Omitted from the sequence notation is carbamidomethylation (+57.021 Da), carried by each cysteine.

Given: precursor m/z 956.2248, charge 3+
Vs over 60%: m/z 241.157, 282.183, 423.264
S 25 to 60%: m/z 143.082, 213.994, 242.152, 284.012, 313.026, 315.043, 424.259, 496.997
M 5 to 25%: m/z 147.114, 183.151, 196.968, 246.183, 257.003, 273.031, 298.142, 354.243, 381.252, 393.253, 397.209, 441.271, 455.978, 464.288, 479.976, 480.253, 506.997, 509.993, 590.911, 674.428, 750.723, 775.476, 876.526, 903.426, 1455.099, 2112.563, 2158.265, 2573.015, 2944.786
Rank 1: [Acetyl]-VVLSVPAEVTVILLDIEGTTTPIAFVK (prob. 90%)
Modified residues: acetylation on the N-terminus; Elemental formula: C134H224N28O40; Calculated mass: 2865.6355 Da; Error: +6.0 ppm; Cleavages seen: 10 of 26; Organism: Homo sapiens; Residues the ladder does not order: V1-V2, V5-T19, P22-I23
Peak annotations:
ion	m/z
y1	147.114
b2	241.157
y2	246.183
int PIA	282.183
int PAE	298.142
b3	354.243
y3	393.253
int VPAE	397.209
b4-18	423.264
b4	441.271
y4	464.288
y6	674.428
y7	775.476
y8	876.526

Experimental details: Sample origin: Homo sapiens. Cleaved with trypsin. Fragmentation was done with HCD.